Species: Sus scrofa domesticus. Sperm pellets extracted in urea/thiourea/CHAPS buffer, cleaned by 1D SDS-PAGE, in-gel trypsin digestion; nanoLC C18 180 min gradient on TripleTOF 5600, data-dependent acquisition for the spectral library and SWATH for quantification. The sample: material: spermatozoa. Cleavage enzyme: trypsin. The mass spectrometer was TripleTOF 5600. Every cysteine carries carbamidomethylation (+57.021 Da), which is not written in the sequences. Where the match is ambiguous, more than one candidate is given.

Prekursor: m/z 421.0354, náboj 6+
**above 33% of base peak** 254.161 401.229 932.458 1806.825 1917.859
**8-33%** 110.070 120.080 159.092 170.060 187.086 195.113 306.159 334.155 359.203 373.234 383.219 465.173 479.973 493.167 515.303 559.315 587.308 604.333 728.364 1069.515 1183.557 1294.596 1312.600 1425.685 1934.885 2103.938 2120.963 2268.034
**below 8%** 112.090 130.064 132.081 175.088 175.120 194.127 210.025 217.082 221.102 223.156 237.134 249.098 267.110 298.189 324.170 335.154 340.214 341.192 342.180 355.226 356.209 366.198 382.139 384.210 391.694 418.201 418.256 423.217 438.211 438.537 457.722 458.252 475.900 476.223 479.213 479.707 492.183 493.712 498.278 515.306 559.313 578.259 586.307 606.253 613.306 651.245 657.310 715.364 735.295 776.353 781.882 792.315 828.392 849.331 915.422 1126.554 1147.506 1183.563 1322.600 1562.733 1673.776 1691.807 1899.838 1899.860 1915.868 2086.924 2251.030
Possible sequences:
1. RPFWQDEHIEGGHSNTDRPSR (confidence 99%)
Modified residues: none; Formula: C107H157N37O35; Calculated monoisotopic mass: 2520.1643 Da; Mass error: +1.8 ppm; Bond coverage: 17 of 20; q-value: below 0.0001; Organism: Sus scrofa; Order not shown by the fragments: R1-P2, T16-D17, P19-S20
What each peak is: 110.070 imm(H), 120.080 imm(F), 159.092 imm(W), 175.120 y1+, 217.082 int. TD, 237.134 b2-NH3+, 249.098 int. EH-H2O, 254.161 b2+, 267.110 int. EH, 306.159 int. FW-CO, 334.155 int. FW, 341.192 y3-H2O+, 342.180 y3-NH3+, 359.203 y3+, 366.198 y6++, 373.234 a3+, 382.139 int. DEH, 383.219 b3-H2O+, 384.210 b3-NH3+, 401.229 b3+, 418.201 precursor-NH3^6, 423.217 y7++, 438.211 y12+++, 457.722 y8-H2O++, 475.900 y13+++, 498.278 y4-NH3+, 515.306 y4+, 559.315 a4+, 587.308 b4+, 613.306 y5-NH3+, 715.364 b5+, 781.882 y14++, 828.392 y7-NH3+, 915.422 y8-NH3+, 932.458 y8+, 1069.515 y9+, 1126.554 y10+, 1183.557 y11+, 1294.596 y12-H2O+, 1312.600 y12+, 1425.685 y13+, 1562.733 y14+, 1673.776 y15-H2O+, 1691.807 y15+, 1806.825 y16+, 1917.859 y17-NH3+, 1934.885 y17+, 2103.938 y18-NH3+, 2120.963 y18+, 2251.030 y19-NH3+, 2268.034 y19+